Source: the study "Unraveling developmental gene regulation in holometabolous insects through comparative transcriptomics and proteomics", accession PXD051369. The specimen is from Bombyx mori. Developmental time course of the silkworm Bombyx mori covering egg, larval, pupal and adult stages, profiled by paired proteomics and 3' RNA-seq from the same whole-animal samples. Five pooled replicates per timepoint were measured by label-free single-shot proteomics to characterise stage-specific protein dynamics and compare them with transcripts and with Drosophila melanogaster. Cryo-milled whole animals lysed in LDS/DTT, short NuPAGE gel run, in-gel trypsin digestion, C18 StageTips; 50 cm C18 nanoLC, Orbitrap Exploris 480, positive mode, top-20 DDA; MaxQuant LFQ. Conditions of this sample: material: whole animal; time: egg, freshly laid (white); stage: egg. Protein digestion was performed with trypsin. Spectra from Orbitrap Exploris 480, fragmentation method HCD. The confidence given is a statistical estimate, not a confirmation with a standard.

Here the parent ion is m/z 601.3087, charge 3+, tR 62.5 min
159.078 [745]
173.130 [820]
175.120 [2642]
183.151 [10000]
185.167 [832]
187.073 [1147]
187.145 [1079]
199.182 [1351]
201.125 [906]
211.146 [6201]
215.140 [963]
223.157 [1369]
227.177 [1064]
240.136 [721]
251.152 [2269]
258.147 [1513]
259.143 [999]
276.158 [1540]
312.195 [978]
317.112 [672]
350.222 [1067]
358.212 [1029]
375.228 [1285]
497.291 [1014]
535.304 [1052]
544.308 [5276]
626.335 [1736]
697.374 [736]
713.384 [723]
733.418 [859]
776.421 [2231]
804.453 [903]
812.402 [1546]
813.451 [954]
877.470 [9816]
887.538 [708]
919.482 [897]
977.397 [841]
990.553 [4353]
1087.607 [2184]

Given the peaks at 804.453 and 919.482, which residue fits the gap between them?
The separation is 115.029, consistent with aspartate (D) at residue mass 115.027.

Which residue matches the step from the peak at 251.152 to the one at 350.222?
Gap of 99.070 observed, consistent with residue mass 99.068 for valine (V).

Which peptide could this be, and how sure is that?
HLVFEADADADEKLTK
Chance of being right: 0.99

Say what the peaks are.
251.152 -> b_2, 626.335 -> b_5, 812.402 -> b_7, 223.157 -> a_2, 350.222 -> b_3, 497.291 -> b_4, 804.453 -> y_7, 919.482 -> y_8, 733.418 -> y_6, 697.374 -> b_6
Likely interfering peptide: IPITSNSIVEK, charge 2, m/z 600.85; its peaks: 211.146 -> b_2, 276.158 -> y_2, 375.228 -> y_3, 776.421 -> y_7, 877.470 -> y_8, 990.553 -> y_9, 1087.607 -> y_10